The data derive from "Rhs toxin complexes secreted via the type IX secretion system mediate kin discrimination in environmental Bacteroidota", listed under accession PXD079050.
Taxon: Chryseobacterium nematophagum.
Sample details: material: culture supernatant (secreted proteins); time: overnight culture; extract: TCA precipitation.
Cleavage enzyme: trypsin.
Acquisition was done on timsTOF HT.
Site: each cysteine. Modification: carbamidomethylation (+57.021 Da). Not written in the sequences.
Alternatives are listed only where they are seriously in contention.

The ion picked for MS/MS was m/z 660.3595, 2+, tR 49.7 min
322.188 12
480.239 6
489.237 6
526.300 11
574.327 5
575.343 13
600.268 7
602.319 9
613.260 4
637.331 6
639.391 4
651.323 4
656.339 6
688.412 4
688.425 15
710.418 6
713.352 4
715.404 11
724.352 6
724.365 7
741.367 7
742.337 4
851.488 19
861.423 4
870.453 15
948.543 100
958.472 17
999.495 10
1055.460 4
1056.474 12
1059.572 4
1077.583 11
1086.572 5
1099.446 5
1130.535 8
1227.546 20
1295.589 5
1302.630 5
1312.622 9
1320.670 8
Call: ELEPYLDLISK
Posterior probability: 99%
Could also be: -
Monoisotopic mass: 1318.7020 Da
Precursor mass error: +1.8 ppm
Bond coverage: 6 of 10
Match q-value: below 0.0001
Neutral mass: 1318.704 Da
Peak assignments:
* 948.543 = y8
* 851.488 = y7
* 688.425 = y6
* 575.343 = y5
* 1077.583 = y9
* 715.404 = int(PYLDLI)
* 602.319 = int(PYLDL)
* 489.237 = int(PYLD)
* 1086.572 = b9
* 1059.572 = y9-18